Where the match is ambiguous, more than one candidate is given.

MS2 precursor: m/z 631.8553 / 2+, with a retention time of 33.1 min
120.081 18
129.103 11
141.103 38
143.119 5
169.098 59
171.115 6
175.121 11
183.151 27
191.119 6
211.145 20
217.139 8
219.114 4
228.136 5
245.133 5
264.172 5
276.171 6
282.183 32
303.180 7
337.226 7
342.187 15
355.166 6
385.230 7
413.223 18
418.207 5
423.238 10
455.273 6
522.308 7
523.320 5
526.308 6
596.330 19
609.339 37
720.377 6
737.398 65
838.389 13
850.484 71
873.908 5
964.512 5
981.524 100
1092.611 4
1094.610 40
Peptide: APIMLQSVFTR
Confidence: near certain, 99%
Mods: none; Calculated monoisotopic mass: 1261.6853 Da; Matched intensity: 87%; Bonds covered: 10 of 10
What each peak is:
120.081 18 imm. F
129.103 11 unknown
141.103 38 a2
143.119 5 unknown
169.098 59 b2
171.115 6 unknown
175.121 11 y1
183.151 27 internal PI-CO
191.119 6 unknown
211.145 20 internal PI
217.139 8 internal IM-CO
219.114 4 unknown
228.136 5 unknown
245.133 5 internal IM
264.172 5 b3-H2O
276.171 6 y2
282.183 32 b3
303.180 7 unknown
337.226 7 unknown
342.187 15 internal PIM
355.166 6 unknown
385.230 7 a4
413.223 18 b4
418.207 5 unknown
423.238 10 y3
455.273 6 internal PIML
522.308 7 y4
523.320 5 unknown
526.308 6 b5
596.330 19 y10++
609.339 37 y5
720.377 6 y6-NH3
737.398 65 y6
838.389 13 unknown
850.484 71 y7
873.908 5 unknown
964.512 5 unknown
981.524 100 y8
1092.611 4 unknown
1094.610 40 y9

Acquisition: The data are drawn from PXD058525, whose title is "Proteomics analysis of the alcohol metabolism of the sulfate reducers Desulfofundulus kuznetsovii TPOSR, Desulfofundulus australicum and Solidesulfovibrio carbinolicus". Conditions of this sample: material: cells; genotype: wild type; treatment: electron donor: ethanol; dose: 20 mM; medium: sulfate basal medium with cobalt and vitamin B12; time: mid-exponential phase. Proteolysis: trypsin. Peptides were fragmented with HCD and the spectra were recorded on Orbitrap Exploris 480.